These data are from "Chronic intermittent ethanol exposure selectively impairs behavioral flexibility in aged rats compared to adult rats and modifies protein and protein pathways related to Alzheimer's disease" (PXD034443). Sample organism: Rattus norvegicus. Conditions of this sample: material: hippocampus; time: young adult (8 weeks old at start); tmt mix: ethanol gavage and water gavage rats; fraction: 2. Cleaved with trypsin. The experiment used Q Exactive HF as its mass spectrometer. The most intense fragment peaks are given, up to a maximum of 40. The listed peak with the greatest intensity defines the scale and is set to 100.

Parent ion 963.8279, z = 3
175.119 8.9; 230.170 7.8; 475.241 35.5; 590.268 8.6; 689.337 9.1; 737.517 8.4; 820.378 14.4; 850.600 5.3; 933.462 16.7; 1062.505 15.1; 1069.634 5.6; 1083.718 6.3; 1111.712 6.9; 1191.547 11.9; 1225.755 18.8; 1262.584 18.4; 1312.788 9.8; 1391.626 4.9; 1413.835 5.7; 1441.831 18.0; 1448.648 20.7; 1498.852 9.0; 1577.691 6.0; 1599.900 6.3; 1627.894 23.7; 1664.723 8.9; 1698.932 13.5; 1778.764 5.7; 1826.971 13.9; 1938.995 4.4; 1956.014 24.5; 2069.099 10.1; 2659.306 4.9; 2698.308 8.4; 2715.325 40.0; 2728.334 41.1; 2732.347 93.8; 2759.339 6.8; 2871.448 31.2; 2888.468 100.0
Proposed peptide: (+304.21)-K(+304.21)LNFNSEGEAEELMVDNWR 99%
Modified residues: a TMTpro tag on the N-terminus and a TMTpro tag on K1 | Elemental formula: C114[13C]14H199N29[15N]4O40S | Intensity explained: 45% | Backbone bonds with an ion: 16 of 18 | Species: Rattus norvegicus | Order taken from the database: N3-F4, N17-W18
Peak annotations: y1 (175.119), y3 (475.241), y4 (590.268), y5 (689.337), b1 (737.517), y6 (820.378), b2 (850.600), y7 (933.462), y8 (1062.505), a4 (1083.718), b4 (1111.712), y9 (1191.547), b5 (1225.755), y10 (1262.584), b6 (1312.788), y11 (1391.626), a7 (1413.835), b7 (1441.831), y12 (1448.648), b8 (1498.852), y13 (1577.691), a9 (1599.900), b9 (1627.894), y14 (1664.723), b10 (1698.932), y15 (1778.764), b12-H2O (1938.995)